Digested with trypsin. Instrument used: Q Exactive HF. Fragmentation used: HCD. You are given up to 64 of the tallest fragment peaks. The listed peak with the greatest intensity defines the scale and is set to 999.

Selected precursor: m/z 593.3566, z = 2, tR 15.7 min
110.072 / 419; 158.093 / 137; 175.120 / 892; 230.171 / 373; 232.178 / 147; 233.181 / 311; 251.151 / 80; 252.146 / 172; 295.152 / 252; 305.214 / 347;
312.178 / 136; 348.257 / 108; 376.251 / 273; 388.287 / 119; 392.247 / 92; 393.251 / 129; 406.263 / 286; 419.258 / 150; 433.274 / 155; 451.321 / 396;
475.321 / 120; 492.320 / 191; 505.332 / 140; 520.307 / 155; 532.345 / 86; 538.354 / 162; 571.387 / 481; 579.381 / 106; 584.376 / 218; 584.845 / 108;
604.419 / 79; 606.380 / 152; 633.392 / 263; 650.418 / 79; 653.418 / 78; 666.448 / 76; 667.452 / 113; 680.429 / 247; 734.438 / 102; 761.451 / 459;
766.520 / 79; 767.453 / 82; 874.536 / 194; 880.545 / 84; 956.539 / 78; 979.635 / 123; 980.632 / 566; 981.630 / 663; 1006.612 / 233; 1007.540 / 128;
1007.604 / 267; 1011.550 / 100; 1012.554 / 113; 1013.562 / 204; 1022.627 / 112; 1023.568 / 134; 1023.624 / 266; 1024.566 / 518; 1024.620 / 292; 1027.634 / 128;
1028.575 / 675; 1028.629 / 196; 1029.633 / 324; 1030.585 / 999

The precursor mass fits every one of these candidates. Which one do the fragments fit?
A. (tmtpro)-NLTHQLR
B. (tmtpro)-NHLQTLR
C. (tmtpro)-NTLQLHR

C, that is, (tmtpro)-NTLQLHR. The b and y ions that match come to 5 for A, 3 for B and 8 for C.

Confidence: very strong
Marked peaks:
110.072 → H immonium
158.093 → y1-NH3
175.120 → y1
295.152 → y2-NH3
305.214 → whole tag
312.178 → y2
419.258 → b1
520.307 → b2
584.845 → precursor-NH3^2
633.392 → b3
761.451 → b4
767.453 → y6
874.536 → b5